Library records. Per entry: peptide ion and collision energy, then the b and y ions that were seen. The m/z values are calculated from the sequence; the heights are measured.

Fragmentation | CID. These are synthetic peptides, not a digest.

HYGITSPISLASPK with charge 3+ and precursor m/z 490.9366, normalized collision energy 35
201.621 : 30 y4 2+
244.166 : 60 y2
258.163 : 10 y5 2+
286.645 : 20 b5 2+
301.679 : 80 y6 2+
330.161 : 20 b6 2+
331.198 : 300 y3
358.151 : 20 b3
378.687 : 380 b7 2+
402.235 : 350 y4
406.747 : 1000 y8 2+
435.229 : 350 b8 2+
450.263 : 210 y9 2+
471.235 : 90 b4
478.745 : 900 b9 2+
515.319 : 160 y5
535.287 : 160 b10 2+
570.806 : 220 b11 2+
572.283 : 150 b5
602.351 : 630 y6
614.322 : 70 b12 2+
659.315 : 600 b6
715.435 : 100 y7
812.488 : 190 y8
869.452 : 70 b8
899.520 : 20 y9
956.484 : 20 b9

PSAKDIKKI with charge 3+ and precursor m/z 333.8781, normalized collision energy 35
185.092 : 20 b2
250.129 : 60 b5 2+
251.192 : 1000 y4 2+
256.129 : 20 b3
260.197 : 30 y2
306.671 : 10 b6 2+
308.705 : 40 y5 2+
370.719 : 20 b7 2+
372.753 : 10 y6 2+
384.224 : 40 b4
388.292 : 150 y3
408.271 : 70 y7 2+
434.766 : 90 b8 2+
451.787 : 210 y8 2+
499.251 : 210 b5
501.376 : 30 y4
616.403 : 10 y5

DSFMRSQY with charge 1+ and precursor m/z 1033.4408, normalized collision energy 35
637.276 : 50 b5
724.308 : 20 b6
831.382 : 20 y6
852.367 : 80 b7
918.414 : 1000 y7

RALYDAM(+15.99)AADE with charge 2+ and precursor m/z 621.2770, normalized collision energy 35
228.146 : 40 b2
263.087 : 380 y2
334.124 : 70 y3
341.230 : 70 b3
345.682 : 40 b6 2+
405.162 : 200 y4
419.200 : 110 b7 2+
454.718 : 300 b8 2+
490.237 : 450 b9 2+
504.293 : 600 b4
547.750 : 1000 b10 2+
552.197 : 100 y5
690.357 : 130 b6
738.261 : 90 y7
837.392 : 440 b7
901.324 : 70 y8
908.429 : 260 b8
979.467 : 960 b9
1014.408 : 10 y9
1094.494 : 250 b10

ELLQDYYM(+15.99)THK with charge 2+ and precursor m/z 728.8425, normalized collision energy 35
243.134 : 74 b2
284.172 : 37 y2
356.218 : 74 b3
385.219 : 74 y3
484.277 : 296 b4
487.208 : 37 y7 2+
532.255 : 222 y4
551.237 : 259 y8 2+
599.304 : 185 b5
607.779 : 1000 y9 2+
655.790 : 111 b10 2+
664.321 : 333 y10 2+
695.318 : 407 y5
858.381 : 519 y6
925.430 : 74 b7
973.408 : 778 y7
1101.467 : 370 y8
1214.551 : 148 y9
1310.572 : 74 b10

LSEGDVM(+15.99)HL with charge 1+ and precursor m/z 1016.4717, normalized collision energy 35
416.196 : 330 y3
502.214 : 40 b5
515.265 : 260 y4
601.283 : 50 b6
630.292 : 60 y5
687.313 : 420 y6
748.318 : 190 b7
816.356 : 280 y7
885.377 : 1000 b8
903.388 : 380 y8

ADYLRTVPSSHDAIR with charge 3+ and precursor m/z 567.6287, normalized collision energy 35
175.119 : 151 y1
187.071 : 57 b2
288.203 : 75 y2
306.167 : 283 y5 2+
349.683 : 170 y6 2+
350.135 : 151 b3
359.240 : 321 y3
360.687 : 113 b6 2+
393.199 : 113 y7 2+
410.222 : 151 b7 2+
441.725 : 981 y8 2+
458.748 : 113 b8 2+
463.219 : 57 b4
474.267 : 603 y4
491.259 : 132 y9 2+
502.264 : 94 b9 2+
541.783 : 189 y10 2+
545.780 : 245 b10 2+
611.326 : 585 y5
614.309 : 170 b11 2+
619.320 : 189 b5
671.823 : 245 b12 2+
676.376 : 302 y12 2+
698.358 : 302 y6
707.341 : 189 b13 2+
720.367 : 245 b6
757.907 : 585 y13 2+
763.884 : 113 b14 2+
785.390 : 302 y7
815.421 : 207 y14 2+
819.436 : 1000 b7
882.443 : 641 y8
916.489 : 19 b8
1003.521 : 113 b9
1090.553 : 132 b10

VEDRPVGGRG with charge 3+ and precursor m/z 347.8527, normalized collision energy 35
229.118 : 110 b2
232.140 : 20 y2
271.656 : 10 y6 2+
407.220 : 1000 y8 2+
471.741 : 760 y9 2+

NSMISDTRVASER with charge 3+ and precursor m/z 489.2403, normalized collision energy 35
175.119 : 110 y1
202.082 : 110 b2
304.162 : 10 y2
333.123 : 190 b3
359.204 : 20 y6 2+
391.194 : 30 y3
409.728 : 930 y7 2+
446.207 : 160 b4
453.211 : 90 b8 2+
462.231 : 70 y4
467.241 : 120 y8 2+
502.745 : 50 b9 2+
510.757 : 660 y9 2+
533.239 : 40 b5
538.264 : 20 b10 2+
561.299 : 50 y5
567.299 : 1000 y10 2+
581.780 : 20 b11 2+
632.819 : 790 y11 2+
646.301 : 20 b12 2+
648.266 : 60 b6
676.335 : 90 y12 2+

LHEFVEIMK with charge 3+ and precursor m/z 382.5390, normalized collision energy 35
147.113 : 129 y1
196.122 : 65 y3 2+
251.150 : 81 b2
260.644 : 129 y4 2+
278.153 : 161 y2
310.178 : 81 y5 2+
313.668 : 452 b5 2+
391.237 : 468 y3
434.732 : 129 b7 2+
500.252 : 32 b8 2+
516.763 : 16 y8 2+
520.280 : 1000 y4
527.261 : 387 b4
619.348 : 16 y5
626.330 : 290 b5
755.372 : 81 b6